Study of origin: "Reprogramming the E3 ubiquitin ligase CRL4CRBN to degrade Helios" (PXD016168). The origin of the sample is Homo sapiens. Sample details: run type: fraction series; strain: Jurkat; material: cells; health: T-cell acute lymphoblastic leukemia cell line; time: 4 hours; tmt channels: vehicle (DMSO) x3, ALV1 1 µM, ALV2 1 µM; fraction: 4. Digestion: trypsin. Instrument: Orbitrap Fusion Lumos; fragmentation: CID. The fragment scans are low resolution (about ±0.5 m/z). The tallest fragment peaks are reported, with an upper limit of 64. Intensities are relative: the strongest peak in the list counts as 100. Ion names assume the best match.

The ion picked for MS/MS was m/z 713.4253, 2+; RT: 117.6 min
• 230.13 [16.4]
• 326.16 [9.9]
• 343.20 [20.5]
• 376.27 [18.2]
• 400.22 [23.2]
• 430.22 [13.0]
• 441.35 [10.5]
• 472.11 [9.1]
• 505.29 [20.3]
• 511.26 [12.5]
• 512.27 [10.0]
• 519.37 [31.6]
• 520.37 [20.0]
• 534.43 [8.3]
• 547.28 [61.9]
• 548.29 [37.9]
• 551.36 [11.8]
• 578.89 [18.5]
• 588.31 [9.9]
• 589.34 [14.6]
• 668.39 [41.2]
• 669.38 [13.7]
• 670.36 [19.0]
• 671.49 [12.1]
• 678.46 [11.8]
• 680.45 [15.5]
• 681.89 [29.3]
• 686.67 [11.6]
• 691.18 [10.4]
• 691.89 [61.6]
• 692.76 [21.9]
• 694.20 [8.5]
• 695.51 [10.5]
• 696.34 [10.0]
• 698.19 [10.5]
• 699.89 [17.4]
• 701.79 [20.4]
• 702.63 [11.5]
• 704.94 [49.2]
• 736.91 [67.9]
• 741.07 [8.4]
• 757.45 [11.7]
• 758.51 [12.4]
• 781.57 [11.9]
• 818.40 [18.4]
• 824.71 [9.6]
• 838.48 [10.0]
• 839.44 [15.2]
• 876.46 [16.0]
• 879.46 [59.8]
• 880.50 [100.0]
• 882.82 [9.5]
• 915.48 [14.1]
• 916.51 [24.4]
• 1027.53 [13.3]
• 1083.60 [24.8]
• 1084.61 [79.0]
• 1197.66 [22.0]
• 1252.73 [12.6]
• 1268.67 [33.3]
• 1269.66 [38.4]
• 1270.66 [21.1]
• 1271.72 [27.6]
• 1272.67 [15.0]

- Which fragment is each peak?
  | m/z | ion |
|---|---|
| 326.16 | y3-NH3 or y7-H2O²⁺ |
| 343.20 | y3 or b1 |
| 400.22 | b2 |
| 511.26 | y5 |
| 519.37 | a3 |
| 547.28 | b3 |
| 757.45 | b5 |
| 879.46 | y9 |
| 915.48 | b7 |
| 1083.60 | y11 or b9 |

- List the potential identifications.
    [+229.1629]-LGFPIGTPAPAR, probability 99%

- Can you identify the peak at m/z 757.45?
  m/z 757.45 is b5: the first 5 residues (LGFPI), charge 1+.

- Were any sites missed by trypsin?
  Count: 0.

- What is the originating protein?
  KICSTOR complex protein SZT2 (SZT2, Q5T011), residues 666 to 677.

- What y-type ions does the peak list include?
  y5 and y9.